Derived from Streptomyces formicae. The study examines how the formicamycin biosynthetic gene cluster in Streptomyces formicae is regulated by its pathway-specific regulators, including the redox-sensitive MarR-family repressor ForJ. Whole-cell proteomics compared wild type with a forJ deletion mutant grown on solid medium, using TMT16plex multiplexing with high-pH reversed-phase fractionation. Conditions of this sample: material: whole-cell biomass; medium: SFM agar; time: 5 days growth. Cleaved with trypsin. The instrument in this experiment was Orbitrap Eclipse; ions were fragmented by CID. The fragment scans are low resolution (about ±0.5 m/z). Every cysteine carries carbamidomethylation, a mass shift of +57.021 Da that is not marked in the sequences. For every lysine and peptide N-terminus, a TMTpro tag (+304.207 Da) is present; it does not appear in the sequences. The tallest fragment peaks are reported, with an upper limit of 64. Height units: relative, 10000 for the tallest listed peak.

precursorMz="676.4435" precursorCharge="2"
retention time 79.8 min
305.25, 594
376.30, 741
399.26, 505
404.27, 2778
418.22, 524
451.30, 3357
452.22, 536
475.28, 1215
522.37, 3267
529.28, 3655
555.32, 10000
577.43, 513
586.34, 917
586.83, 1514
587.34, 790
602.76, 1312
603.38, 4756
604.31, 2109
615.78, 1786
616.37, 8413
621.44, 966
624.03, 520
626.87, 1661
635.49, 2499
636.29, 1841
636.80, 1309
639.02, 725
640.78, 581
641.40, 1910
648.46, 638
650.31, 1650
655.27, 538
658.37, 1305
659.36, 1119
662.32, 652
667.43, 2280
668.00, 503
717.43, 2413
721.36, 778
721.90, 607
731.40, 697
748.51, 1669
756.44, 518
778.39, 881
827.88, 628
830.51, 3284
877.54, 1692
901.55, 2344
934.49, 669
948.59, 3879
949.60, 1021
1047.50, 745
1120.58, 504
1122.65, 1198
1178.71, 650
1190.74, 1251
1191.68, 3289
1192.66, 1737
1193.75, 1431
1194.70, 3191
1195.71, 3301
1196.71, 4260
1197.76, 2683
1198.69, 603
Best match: VAELLAK 99%
Elemental formula: C50[13C]14H112N10[15N]4O16
Calculated mass: 1350.8732 Da
Share of listed intensity explained: 32%
Cleavages seen: 6 of 6
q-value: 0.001
Assignments: a1 at 376.30; b1 at 404.27; y1 at 451.30; y1 isotope at 452.22; b2 at 475.28; y2 at 522.37; b3-H2O at 586.34; b3 at 604.31; y3 at 635.49; precursor-H2O++ at 667.43; b4 at 717.43; y4-NH3 at 731.40; y4 at 748.51; b5 at 830.51; y5 at 877.54; b6 at 901.55; y6 at 948.59; y6 isotope at 949.60